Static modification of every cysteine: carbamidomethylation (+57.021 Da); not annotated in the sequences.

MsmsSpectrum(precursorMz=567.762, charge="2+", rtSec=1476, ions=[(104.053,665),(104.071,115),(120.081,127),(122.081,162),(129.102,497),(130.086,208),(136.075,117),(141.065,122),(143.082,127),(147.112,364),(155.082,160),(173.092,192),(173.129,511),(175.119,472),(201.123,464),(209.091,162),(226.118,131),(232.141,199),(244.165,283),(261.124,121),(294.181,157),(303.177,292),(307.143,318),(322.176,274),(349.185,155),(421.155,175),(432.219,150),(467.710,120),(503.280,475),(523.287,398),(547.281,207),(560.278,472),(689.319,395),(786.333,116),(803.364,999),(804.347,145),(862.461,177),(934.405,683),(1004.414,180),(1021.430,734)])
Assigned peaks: 104.05 imm(M) | 173.13 a2 | 175.12 y1 | 201.12 b2 | 303.18 y2 | 432.22 y3 | 467.71 y7^2+ | 560.28 y4 | 689.32 y5 | 786.33 y6-NH3 | 803.36 y6 | 934.41 y7 | 1004.41 y8-NH3 | 1021.43 y8
Top candidate: LSMNEQEQR - near certain, 99%
Formula: C44H75N15O18S; Monoisotopic mass: 1133.5135 Da; Intensity explained: 53%; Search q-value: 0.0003; Precursor neutral mass: 1133.509 Da; Order taken from the database: none

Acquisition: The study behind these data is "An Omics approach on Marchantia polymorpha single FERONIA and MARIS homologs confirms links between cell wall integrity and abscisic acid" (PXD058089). The sample comes from Marchantia polymorpha. Sample details: run type: fraction series; material: thallus with rhizoids; pooled conditions: Tak-1, Tak-2, Mpfer-1, Mpmri-1; extract: strong cation exchange fractionation; fraction: SCX fraction 6. The digest was prepared with trypsin. Run on Q Exactive Plus, fragmented with HCD.